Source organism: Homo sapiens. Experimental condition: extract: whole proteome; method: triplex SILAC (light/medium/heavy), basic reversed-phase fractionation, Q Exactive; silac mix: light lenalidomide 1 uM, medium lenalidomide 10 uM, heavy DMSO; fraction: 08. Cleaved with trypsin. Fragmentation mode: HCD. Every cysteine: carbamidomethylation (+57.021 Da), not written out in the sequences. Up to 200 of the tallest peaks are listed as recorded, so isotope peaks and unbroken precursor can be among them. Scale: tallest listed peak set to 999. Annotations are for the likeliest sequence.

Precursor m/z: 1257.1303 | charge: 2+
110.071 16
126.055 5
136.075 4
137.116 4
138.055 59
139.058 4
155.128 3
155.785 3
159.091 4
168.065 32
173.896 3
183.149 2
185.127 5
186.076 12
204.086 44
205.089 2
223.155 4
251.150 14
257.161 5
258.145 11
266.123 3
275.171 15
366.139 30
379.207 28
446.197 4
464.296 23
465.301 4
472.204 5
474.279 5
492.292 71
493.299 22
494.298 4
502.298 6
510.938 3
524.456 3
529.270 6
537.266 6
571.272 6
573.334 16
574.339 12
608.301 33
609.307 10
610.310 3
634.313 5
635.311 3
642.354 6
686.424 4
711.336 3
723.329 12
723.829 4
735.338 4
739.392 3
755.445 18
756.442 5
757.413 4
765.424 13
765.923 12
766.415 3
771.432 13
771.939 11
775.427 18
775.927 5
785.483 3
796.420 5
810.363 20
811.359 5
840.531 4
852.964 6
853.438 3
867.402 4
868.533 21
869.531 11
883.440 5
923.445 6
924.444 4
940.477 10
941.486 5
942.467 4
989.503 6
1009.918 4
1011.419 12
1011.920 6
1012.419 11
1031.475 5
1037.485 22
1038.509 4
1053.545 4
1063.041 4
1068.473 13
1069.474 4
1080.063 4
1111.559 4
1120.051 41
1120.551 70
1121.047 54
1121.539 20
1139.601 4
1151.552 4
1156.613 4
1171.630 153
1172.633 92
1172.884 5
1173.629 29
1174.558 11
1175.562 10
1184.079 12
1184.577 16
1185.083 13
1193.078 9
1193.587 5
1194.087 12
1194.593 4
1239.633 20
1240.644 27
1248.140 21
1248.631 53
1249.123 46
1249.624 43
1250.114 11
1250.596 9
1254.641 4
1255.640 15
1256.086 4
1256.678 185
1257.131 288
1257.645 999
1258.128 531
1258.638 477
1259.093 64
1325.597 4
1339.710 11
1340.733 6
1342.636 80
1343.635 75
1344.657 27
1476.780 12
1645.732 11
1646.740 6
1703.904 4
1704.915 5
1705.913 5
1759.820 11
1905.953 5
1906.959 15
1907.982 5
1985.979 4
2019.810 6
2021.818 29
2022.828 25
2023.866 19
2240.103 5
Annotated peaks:
- 275.171: y2 +QK
- 537.266: y4 +FD
- 608.301: y5 +A
- 723.329: y6 +D
- 810.363: y7 +S
- 923.445: y8 +I
- 1037.485: y9 +N
- 1174.558: y10 +H
- 1342.636: y12 +PA
- 1645.732: y15 +STD
- 529.270: b5
- 642.354: b6 +L
- 755.445: b7 +I
- 868.533: b8 +I
- 1171.630: b11 +STD
- 1339.710: b13 +PA
- 1476.780: b14 +H
- 1703.904: b16 +NI
- 1905.953: b18 +SD
- 1120.051: b21++ +AFD
- 1184.079: b22++ +Q
- 257.161: y2-H2O
- 258.145: y2-NH3
- 1325.597: y12-NH3
- 1053.545: b20-H2O++
- 840.531: a8
- 1248.140: p-H2O++
- 1248.631: p-NH3++
- 1257.131: p++
- 110.071: imm. H
- 609.307: y5 M+1
- 610.310: y5 M+2
- 756.442: b7 M+1
- 811.359: y7 M+1
- 869.531: b8 M+1
- 924.444: y8 M+1
- 1120.551: b21++ M+1
- 1121.047: b21++ M+2
- 1172.633: b11 M+1
- 1173.629: b11 M+2
- 1175.562: y10 M+1
- 1184.577: b22++ M+1
- 1185.083: b22++ M+2
- 1249.123: p-NH3++ M+1
- 1249.624: p-NH3++ M+2
- 1343.635: y12 M+1
- 1646.740: y15 M+1
- 1704.915: b16 M+1
- 1705.913: b16 M+2
Sequence: GRESVLIISTDPAHNISDAFDQK
Estimated confidence: 0.99
Modifications: none
Backbone bonds with an ion: 14 of 22
Source protein: ATPase GET3 (GET3, O43681)
Position in protein: 64-86